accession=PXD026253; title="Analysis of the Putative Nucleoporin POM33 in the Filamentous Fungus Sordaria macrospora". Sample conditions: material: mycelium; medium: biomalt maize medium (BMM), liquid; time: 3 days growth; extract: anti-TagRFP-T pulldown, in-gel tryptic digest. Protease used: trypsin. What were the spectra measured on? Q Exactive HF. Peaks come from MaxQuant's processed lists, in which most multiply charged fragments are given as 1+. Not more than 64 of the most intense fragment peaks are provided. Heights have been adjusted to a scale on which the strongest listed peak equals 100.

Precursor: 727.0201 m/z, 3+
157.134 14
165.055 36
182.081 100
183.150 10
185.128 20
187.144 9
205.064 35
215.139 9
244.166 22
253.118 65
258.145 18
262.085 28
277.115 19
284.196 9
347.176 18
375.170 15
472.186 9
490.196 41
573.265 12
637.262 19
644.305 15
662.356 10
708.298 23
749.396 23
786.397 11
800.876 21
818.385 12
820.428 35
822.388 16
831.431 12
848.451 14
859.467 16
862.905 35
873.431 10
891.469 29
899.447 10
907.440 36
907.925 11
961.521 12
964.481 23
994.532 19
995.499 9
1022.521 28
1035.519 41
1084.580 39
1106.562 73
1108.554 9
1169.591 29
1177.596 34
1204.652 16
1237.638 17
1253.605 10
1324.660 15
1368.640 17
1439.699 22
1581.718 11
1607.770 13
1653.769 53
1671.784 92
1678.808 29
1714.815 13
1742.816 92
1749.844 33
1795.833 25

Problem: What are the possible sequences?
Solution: M[Oxidation]GGLDFAGGTPVHISSGAAALAY 99%

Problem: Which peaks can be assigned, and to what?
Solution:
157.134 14 internal AL-28
165.055 36 unassigned
182.081 100 y1
183.150 10 unassigned
185.128 20 internal AL
187.144 9 unassigned
205.064 35 b2
215.139 9 unassigned
244.166 22 unassigned
253.118 65 y2
258.145 18 unassigned
262.085 28 b3
277.115 19 unassigned
284.196 9 unassigned
347.176 18 a4
375.170 15 b4
472.186 9 b5-18
490.196 41 b5
573.265 12 b6-64
637.262 19 b6
644.305 15 b7-64
662.356 10 unassigned
708.298 23 b7
749.396 23 unassigned
786.397 11 unassigned
800.876 21 b17^2
818.385 12 unassigned
820.428 35 unassigned
822.388 16 unassigned
831.431 12 unassigned
848.451 14 unassigned
859.467 16 unassigned
862.905 35 b19-18^2
873.431 10 unassigned
891.469 29 unassigned
899.447 10 unassigned
907.440 36 unassigned
907.925 11 unassigned
961.521 12 unassigned
964.481 23 unassigned
994.532 19 unassigned
995.499 9 unassigned
1022.521 28 unassigned
1035.519 41 unassigned
1084.580 39 unassigned
1106.562 73 unassigned
1108.554 9 unassigned
1169.591 29 unassigned
1177.596 34 unassigned
1204.652 16 unassigned
1237.638 17 unassigned
1253.605 10 unassigned
1324.660 15 unassigned
1368.640 17 unassigned
1439.699 22 unassigned
1581.718 11 unassigned
1607.770 13 unassigned
1653.769 53 b18-18
1671.784 92 b18
1678.808 29 b19-64
1714.815 13 a19
1742.816 92 b19
1749.844 33 unassigned
1795.833 25 b20-18

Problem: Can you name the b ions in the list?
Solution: b2, b3, b4, b5, b6, b7, b17, b18 and b19.